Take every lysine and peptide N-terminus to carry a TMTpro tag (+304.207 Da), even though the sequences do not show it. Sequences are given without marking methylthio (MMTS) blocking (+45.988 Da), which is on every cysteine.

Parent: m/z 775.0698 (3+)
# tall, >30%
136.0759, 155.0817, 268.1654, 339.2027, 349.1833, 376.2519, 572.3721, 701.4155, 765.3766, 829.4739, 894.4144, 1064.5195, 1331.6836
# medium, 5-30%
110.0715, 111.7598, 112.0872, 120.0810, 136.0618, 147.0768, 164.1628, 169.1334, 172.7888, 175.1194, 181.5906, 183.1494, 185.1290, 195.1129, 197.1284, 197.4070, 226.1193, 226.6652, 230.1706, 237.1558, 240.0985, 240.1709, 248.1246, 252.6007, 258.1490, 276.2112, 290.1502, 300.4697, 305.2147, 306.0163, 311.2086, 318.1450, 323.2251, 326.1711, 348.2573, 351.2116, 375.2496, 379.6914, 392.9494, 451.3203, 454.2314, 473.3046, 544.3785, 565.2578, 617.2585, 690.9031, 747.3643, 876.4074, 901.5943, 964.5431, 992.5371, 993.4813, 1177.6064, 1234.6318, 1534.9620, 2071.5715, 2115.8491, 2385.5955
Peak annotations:
112.0872: immonium R-NH3
136.0759: immonium Y
155.0817: int PG
169.1334: int PV-CO
175.1194: y1
185.1290: int IA
197.1284: int PV
268.1654: int PGI
305.2147: cleaved tag
318.1450: int YPG
326.1711: int PVE
339.2027: int PGIA
348.2573: a1
349.1833: y3
376.2519: b1
454.2314: int PVEQ
473.3046: b2
544.3785: a3
565.2578: y5
572.3721: b3
701.4155: b4
747.3643: y7-H2O
765.3766: y7
829.4739: b5
876.4074: y8-H2O
894.4144: y8
964.5431: a6
992.5371: b6
993.4813: y9
1064.5195: y10
1177.6064: y11
1234.6318: y12
1331.6836: y13
Best match: APVEQYPGIAVETVTDSSR
Confidence: very high
Modifications: only the fixed ones
Calculated monoisotopic mass: 2322.2028 Da
Precursor error: -6.5 ppm
Share of listed intensity explained: 74%
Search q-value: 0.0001
From protein: Adaptin ear-binding coat-associated protein 1 (NECAP1, Q8NC96)
Peptide ends: one end was not made by the enzyme

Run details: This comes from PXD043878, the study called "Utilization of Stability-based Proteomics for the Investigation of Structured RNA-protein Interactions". Sample source (organism): Homo sapiens. Sample details: strain: LNCaP; material: nuclear lysate. Protein cleavage by trypsin. Fragmentation: HCD; instrument: Orbitrap Exploris 480.